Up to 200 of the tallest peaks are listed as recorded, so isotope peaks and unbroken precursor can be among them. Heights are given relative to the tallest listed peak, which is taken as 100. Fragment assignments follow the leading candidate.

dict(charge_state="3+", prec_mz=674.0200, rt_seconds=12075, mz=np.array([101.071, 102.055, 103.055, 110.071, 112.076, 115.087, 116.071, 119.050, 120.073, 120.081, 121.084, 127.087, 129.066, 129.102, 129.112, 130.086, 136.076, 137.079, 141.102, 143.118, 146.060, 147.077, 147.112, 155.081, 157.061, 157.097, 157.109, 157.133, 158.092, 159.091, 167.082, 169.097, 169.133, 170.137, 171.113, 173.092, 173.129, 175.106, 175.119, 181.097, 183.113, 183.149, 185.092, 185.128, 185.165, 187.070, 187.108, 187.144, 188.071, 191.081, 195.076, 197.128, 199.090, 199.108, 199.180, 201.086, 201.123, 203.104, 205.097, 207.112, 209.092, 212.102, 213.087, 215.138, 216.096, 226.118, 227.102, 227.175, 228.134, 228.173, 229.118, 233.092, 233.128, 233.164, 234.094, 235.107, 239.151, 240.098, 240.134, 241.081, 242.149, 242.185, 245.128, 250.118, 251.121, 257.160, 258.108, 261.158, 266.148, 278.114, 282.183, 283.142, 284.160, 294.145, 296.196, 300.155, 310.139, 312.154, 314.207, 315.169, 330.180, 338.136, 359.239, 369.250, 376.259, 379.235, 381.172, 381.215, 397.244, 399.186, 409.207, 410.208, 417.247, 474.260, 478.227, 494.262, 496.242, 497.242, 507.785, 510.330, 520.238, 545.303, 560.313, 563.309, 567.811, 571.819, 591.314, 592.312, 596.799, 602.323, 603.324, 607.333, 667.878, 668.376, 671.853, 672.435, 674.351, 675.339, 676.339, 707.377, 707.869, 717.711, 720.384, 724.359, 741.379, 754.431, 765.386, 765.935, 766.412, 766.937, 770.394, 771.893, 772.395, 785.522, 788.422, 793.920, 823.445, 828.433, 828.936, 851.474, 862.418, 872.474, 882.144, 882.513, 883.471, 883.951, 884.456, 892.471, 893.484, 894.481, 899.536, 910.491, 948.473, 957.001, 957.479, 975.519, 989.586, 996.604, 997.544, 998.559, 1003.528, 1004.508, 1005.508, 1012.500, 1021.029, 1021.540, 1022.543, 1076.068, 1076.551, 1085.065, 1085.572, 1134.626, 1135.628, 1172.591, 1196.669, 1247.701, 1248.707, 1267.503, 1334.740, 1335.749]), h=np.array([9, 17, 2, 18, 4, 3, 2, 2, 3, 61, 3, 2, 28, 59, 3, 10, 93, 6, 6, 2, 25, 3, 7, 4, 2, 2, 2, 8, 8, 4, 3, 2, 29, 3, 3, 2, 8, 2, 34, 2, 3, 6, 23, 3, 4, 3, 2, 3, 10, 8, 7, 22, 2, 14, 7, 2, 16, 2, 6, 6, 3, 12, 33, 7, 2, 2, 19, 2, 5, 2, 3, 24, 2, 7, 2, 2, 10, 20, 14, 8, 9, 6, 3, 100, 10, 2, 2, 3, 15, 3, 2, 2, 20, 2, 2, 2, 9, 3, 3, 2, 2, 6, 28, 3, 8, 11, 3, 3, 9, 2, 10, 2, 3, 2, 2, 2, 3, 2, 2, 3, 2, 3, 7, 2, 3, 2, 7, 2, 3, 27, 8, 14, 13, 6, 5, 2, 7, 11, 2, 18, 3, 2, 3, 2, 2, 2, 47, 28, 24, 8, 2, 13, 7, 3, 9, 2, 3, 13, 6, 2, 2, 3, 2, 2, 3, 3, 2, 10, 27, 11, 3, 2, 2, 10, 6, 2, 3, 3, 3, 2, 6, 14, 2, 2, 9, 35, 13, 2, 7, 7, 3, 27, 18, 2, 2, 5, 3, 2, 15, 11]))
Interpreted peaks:
175.119  y1
359.239  y3
474.260  y4
545.303  y5
602.323  y6
765.386  y7
893.484  y8
1021.540  y9
1134.626  y10
567.811  y10^2+
1247.701  y11
1334.740  y12
667.878  y12^2+
765.935  y14^2+
823.445  y15^2+
278.114  b2
157.109  y1-18
158.092  y1-17
1003.528  y9-18
1004.508  y9-17
250.118  a2
258.108  ADA internal
266.148  PVS-18 internal
284.160  PVS internal
296.196  SII-18 internal
300.155  DAL internal
310.139  PDP internal
312.154  DPV internal
314.207  SII internal
397.244  PVSI internal
399.186  DPVS internal
409.207  PDPV internal
496.242  PDPVS internal
510.330  PVSII internal
101.071  Imm-Q
129.112  Imm-R
136.076  Imm-Y
137.079  Imm-Y isotope
251.121  a2 isotope
410.208  PDPV internal isotope
603.324  y6 isotope
668.376  y12^2+ isotope
894.481  y8 isotope
1005.508  y9-17 isotope
1022.543  y9 isotope
1135.628  y10 isotope
1248.707  y11 isotope
1335.749  y12 isotope
Assignment: NYPDPVSIIQKYGADALR
Probability: 99%
Mods: none | Elemental formula: C91H142N24O28 | Error: -2.2 ppm | Intensity explained: 41% | From protein: Isoleucine--tRNA ligase, cytoplasmic (IARS1, P41252) | Position in protein: 607-624 | Measured neutral mass: 2019.038 Da | Residues the ladder does not order: N1-Y2, P5-V6, A16-L17

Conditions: The sample was obtained from Homo sapiens. Experimental condition: material: fibroblast cells; treatment: interleukin 1-beta; extract: nuclear protein fraction; method: data-dependent LC-MS/MS, Q Exactive, label-free. Digestion: trypsin. Method used for fragmentation: HCD.